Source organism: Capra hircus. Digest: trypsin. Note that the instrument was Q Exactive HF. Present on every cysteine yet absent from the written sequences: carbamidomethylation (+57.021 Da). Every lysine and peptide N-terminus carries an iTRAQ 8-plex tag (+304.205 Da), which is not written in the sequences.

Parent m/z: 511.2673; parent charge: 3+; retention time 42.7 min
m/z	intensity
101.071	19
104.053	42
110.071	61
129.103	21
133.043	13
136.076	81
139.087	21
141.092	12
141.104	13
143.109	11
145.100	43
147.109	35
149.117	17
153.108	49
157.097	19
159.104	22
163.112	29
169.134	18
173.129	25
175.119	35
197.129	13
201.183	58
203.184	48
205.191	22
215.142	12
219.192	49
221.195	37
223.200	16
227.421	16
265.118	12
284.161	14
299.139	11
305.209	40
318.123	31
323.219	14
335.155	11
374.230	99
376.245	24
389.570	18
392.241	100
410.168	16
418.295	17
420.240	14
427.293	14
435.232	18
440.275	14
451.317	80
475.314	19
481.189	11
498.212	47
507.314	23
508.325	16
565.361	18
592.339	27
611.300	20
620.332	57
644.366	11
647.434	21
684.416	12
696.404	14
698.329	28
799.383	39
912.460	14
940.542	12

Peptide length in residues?
A total of 10 residues.

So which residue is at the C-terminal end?
R (arginine).

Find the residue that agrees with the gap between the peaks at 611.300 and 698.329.
A difference of 87.029 is observed; it matches serine (S), residue mass 87.032.

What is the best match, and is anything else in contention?
* SPMLTSIYCR - 99%

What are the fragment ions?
{"104.05": "imm. M", "133.04": "imm. C(cam)", "136.08": "imm. Y", "175.12": "y1", "318.12": "y2-NH3", "335.16": "y2", "392.24": "b1", "481.19": "y3-NH3", "498.21": "y3", "592.34": "a3", "611.30": "y4", "620.33": "b3", "698.33": "y5", "799.38": "y6", "912.46": "y7"}

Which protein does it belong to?
Protein PML (PML, A0A8C2P6G4), residues 205 to 214.

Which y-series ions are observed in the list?
y1, y2, y3, y4, y5, y6 and y7.

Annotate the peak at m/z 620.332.
At m/z 620.332 the ion is b3, which denotes the first 3 residues (SPM), charge 1+.